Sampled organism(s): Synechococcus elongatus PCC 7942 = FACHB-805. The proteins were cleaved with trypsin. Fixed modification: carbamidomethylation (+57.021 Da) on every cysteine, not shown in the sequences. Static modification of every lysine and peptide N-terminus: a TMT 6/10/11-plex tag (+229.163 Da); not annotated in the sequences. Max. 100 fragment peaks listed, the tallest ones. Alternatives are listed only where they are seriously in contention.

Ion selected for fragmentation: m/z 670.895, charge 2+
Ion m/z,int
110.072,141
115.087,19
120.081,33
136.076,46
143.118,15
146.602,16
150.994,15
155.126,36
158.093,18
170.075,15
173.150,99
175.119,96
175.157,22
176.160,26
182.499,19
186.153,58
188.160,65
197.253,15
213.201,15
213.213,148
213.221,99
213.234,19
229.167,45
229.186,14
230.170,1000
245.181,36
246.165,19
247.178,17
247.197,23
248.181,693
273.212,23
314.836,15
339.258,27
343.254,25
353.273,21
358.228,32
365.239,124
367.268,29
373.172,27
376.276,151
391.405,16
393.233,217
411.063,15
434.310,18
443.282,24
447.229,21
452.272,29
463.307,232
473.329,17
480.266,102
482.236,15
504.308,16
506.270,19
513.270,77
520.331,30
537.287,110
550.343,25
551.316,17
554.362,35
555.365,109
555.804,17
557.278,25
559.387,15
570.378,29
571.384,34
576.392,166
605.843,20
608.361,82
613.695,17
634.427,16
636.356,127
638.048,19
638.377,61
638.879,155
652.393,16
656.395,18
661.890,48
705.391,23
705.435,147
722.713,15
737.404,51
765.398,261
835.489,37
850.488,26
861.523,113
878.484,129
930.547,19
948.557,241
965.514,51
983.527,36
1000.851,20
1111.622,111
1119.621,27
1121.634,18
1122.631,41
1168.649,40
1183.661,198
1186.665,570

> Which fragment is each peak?
* 136.076 = imm(Y)
* 230.170 = tag ion
* 365.239 = a1+
* 373.172 = SGVE internal
* 376.276 = y1+
* 393.233 = b1+
* 452.272 = a2+
* 463.307 = y2+
* 480.266 = b2+
* 537.287 = b3+
* 576.392 = y3+
* 608.361 = a4+
* 636.356 = b4+
* 661.890 = p-H2O++
* 705.435 = y4+
* 737.404 = a5+
* 765.398 = b5+
* 850.488 = a6+
* 861.523 = y6+
* 878.484 = b6+
* 930.547 = y7-H2O+
* 948.557 = y7+
* 965.514 = b7+

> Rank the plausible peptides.
YSGVEISK (prob. 0.99)

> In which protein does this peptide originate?
DNA-directed RNA polymerase subunit beta' (rpoC2, Q31N15), residues 606 to 613; the same sequence is also encoded elsewhere (other genes: 1).

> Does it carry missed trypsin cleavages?
Zero missed sites.

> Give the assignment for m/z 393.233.
m/z 393.233: b1+, the first residue (Y), charge 1+.

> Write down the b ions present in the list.
b1, b2, b3, b4, b5, b6 and b7.